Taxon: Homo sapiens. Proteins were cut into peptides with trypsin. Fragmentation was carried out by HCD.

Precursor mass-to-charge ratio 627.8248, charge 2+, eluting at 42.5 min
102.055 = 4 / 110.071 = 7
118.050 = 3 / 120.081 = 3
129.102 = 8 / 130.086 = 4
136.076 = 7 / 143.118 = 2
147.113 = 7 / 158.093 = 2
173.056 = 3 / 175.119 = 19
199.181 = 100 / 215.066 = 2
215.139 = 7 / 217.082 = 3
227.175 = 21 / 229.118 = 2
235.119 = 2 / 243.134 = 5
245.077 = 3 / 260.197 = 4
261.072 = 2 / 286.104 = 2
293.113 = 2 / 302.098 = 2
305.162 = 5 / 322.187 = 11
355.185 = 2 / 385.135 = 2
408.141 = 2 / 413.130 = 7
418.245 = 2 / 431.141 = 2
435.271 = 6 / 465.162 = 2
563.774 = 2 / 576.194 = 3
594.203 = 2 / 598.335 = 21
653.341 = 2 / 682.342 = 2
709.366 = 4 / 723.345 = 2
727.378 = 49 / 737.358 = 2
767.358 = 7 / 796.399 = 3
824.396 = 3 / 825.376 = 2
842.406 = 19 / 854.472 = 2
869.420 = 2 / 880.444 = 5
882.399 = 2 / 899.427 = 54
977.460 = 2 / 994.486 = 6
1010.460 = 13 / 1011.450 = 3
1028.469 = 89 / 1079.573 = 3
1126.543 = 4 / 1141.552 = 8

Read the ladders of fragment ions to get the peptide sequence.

Converting the precursor at m/z 627.8248 (2+) to neutral mass gives 1253.635 Da.

The y-ion series, read from the C-terminus, with a start of 19.018 (water plus a proton):
y1 175.119: +156.101 = R
y2 322.187: +147.068 = F
y3 435.271: +113.084 = L/I
y4 598.335: +163.064 = Y
y5 727.378: +129.043 = E
y6 842.406: +115.028 = tentatively D
y7 899.427: +57.021 = G
y8 1028.469: +129.042 = E
y9 1141.552: +113.083 = L/I
Gap between the last y ion and the whole peptide (MH+): 113.09 = L/I

Combined: LLEG[115.028]EYLFR. These steps give only the mass of each gap. Leu and Ile weigh the same, so both are written L.

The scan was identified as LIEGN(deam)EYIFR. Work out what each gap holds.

115.028: N(deam), 115.027 by calculation
Total: 1253.629 Da calculated, 1253.635 Da from the precursor.

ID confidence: 99%
Assignments: imm E (102.055) | imm F (120.081) | imm Y (136.076) | y1-NH3 (158.093) | internal-GN(deam) (173.056) | y1 (175.119) | a2 (199.181) | internal-IE-CO (215.139) | internal-N(deam)E-CO (217.082) | b2 (227.175) | internal-IE (243.134) | internal-N(deam)E (245.077) | internal-EY (293.113) | internal-EGN(deam) (302.098) | y2-NH3 (305.162) | y2 (322.187) | y5-H2O^2 (355.185) | internal-N(deam)EY (408.141) | y3-NH3 (418.245) | internal-EGN(deam)E (431.141) | y3 (435.271) | internal-GN(deam)EY (465.162) | y4 (598.335) | y5-H2O (709.366) | y5 (727.378) | y6-H2O (824.396) | y6-NH3 (825.376) | y6 (842.406) | y7-NH3 (882.399) | y7 (899.427) | y8-H2O (1010.460) | y8-NH3 (1011.450) | y8 (1028.469) | y9 (1141.552)